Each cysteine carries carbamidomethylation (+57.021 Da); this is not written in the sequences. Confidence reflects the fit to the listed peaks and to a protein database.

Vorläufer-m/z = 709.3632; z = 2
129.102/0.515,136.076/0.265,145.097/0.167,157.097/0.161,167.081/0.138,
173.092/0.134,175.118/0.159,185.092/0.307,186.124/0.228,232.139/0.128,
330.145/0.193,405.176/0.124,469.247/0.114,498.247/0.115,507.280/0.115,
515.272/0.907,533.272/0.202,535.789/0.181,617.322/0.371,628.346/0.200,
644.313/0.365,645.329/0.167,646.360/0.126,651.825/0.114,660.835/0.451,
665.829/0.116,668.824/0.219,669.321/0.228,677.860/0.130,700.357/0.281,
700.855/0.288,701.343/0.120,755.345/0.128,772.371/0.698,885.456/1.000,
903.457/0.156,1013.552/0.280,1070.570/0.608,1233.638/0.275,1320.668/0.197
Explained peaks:
y1: 175.12
y2: 232.14
y4: 515.27
y5: 644.31
y6: 772.37
y7: 885.46
y8: 1013.55
y8^2: 507.28
y9: 1070.57
y9^2: 535.79
y10: 1233.64
y10^2: 617.32
y11: 1320.67
y11^2: 660.84
b2: 185.09
b4: 405.18
b5: 533.27
b6: 646.36
b8: 903.46
y4-NH3: 498.25
y6-NH3: 755.35
y11-H2O^2: 651.83
b2-H2O: 167.08
b3-H2O: 330.15
b6-H2O: 628.35
a2: 157.10
precursor-H2O^2: 700.36
precursor-NH3^2: 700.86
GK internal: 186.12
Y immonium: 136.08
ID: PSYGKLQEPWGR
Match confidence: very strong
Other contenders: -
Modifications: none
Elemental formula: C65H96N18O18
Calculated monoisotopic mass: 1416.7150 Da
Precursor mass error: -2.2 ppm
Matched intensity: 82%
Backbone bonds with an ion: 10 of 11
Observed mass: 1416.712 Da
Residues whose order the peaks leave open: P9-W10

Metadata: Experimental condition: run type: standard. Ions fragmented via HCD. The sample consists of synthetic peptides.